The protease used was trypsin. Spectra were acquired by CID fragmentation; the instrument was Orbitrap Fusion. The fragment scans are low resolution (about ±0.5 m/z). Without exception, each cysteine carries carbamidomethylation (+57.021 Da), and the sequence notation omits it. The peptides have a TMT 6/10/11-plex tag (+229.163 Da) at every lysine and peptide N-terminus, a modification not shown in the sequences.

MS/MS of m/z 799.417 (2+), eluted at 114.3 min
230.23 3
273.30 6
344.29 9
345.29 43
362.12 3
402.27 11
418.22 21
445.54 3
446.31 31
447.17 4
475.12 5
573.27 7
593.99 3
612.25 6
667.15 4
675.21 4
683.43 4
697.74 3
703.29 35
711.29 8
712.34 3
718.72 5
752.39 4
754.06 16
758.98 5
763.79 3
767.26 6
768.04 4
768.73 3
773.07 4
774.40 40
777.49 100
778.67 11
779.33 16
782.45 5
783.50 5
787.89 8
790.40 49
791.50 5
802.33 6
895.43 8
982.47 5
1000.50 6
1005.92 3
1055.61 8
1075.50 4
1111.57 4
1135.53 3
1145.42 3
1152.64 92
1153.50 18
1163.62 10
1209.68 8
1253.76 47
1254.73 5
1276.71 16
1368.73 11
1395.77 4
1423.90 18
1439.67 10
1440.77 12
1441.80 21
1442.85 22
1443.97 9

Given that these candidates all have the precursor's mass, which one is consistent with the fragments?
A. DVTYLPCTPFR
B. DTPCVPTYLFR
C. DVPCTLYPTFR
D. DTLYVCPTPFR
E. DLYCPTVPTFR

B
Compare the matched b and y ions: 6 for A, 12 for B, 6 for C, 7 for D and 4 for E.

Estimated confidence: very high
Fragment matches: 345.29 is b1+; 418.22 is a2+ or y3-NH3+; 446.31 is b2+; 447.17 is b2+ iso1; 703.29 is b4+; 790.40 is p-H2O++; 802.33 is b5+; 895.43 is y7+; 982.47 is b7-H2O+; 1000.50 is b7+; 1055.61 is y8+; 1152.64 is y9+; 1153.50 is y9+ iso1; 1163.62 is b8+; 1253.76 is y10+; 1254.73 is y10+ iso1; 1276.71 is b9+; 1395.77 is a10+; 1423.90 is b10+